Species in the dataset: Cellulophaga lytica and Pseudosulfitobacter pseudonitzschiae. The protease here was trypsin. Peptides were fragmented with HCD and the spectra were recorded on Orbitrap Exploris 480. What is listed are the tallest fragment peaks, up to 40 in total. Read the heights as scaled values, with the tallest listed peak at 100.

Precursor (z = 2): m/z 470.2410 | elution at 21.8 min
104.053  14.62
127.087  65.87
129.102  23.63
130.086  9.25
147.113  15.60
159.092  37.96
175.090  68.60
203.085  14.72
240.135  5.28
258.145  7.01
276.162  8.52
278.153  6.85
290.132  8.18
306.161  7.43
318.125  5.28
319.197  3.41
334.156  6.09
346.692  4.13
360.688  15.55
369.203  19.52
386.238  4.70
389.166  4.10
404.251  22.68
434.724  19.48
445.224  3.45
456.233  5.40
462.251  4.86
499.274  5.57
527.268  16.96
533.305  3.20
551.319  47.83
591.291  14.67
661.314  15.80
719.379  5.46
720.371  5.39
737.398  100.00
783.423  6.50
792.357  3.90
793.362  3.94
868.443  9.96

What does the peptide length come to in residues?
Residues: 7.

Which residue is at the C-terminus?
Residue: lysine (K).

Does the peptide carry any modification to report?
No.

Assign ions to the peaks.
y1 at 147.113; y3 at 404.251; y4 at 551.319; y4++ at 276.162; y5 at 737.398; y5++ at 369.203; y6 at 868.443; y6++ at 434.724; b2 at 203.085; b3 at 389.166; y1-H2O at 129.102; y1-NH3 at 130.086; y2-H2O at 258.145; y3-H2O at 386.238; y4-H2O at 533.305; y5-NH3 at 720.371; y5-NH3++ at 360.688; a2 at 175.090; internal MW-CO at 290.132; internal WF-CO at 306.161; internal MW at 318.125; internal WF at 334.156; internal WFK at 462.251; internal WFKE at 591.291; immonium M at 104.053; immonium W at 159.092

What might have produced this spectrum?
AMWFKEK (99%)
Looks chimeric with: NRANAVTSYLTAK (3+), giving y3 at 319.197; b4 at 456.233; b5 at 527.268; y7 at 783.423